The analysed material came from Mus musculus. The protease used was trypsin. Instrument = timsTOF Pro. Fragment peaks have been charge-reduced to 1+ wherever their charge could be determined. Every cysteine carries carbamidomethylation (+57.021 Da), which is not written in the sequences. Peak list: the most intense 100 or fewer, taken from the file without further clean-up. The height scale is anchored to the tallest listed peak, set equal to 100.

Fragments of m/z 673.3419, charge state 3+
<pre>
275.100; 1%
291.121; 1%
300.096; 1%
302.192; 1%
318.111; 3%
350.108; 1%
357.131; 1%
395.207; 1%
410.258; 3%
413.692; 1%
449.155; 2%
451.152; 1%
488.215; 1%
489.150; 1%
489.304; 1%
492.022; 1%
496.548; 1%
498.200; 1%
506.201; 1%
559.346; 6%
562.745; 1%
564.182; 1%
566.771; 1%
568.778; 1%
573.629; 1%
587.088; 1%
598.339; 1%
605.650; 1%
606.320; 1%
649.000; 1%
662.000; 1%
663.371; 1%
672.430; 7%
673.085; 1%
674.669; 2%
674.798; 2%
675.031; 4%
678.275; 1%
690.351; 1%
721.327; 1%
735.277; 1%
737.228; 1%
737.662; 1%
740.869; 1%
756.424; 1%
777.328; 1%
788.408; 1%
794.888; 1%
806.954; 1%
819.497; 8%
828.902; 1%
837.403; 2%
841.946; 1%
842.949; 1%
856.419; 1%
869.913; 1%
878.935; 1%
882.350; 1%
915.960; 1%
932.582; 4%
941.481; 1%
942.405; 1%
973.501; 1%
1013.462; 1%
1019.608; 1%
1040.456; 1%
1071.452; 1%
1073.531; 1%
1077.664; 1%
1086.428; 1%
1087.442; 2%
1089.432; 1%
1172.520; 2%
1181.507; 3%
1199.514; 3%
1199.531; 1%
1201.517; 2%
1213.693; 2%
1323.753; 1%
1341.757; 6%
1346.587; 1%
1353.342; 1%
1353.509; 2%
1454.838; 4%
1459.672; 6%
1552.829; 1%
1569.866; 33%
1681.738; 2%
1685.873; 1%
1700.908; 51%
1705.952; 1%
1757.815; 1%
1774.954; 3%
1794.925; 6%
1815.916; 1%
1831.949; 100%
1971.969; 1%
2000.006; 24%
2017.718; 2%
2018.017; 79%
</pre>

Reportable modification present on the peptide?
Yes. On the peptide: hydroxyisobutyrylation on K14.

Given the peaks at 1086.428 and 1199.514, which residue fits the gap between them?
The match is leucine or isoleucine (L/I): gap 113.086, residue mass 113.084.

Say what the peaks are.
1831.949	y15
2018.017	precursor
1700.908	y14
1569.866	y13
819.497	y6
559.346	y4
1341.757	y11
1459.672	b13
1454.838	y12
932.582	y7
318.111	b3
1181.507	b11-H2O
1199.514	b11
410.258	y6++
1213.693	y10
449.155	b4
837.403	b14++
1086.428	b10
1346.587	b12
1323.753	y11-H2O
1019.608	y8
1757.815	b15-NH3
564.182	b5
598.339	y10-H2O++
721.327	b13-H2O++
488.215	int(MDLQ)
1552.829	y13-NH3
841.946	y14-H2O++
395.207	int(HGSL)

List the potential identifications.
1. GEMMDLQHGSLFLK[hydroxyisobutyryl]TPK (confidence 90%)

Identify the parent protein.
L-lactate dehydrogenase A chain (Ldha, P06151), residues 60 to 76.

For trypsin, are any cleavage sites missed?
No missed sites.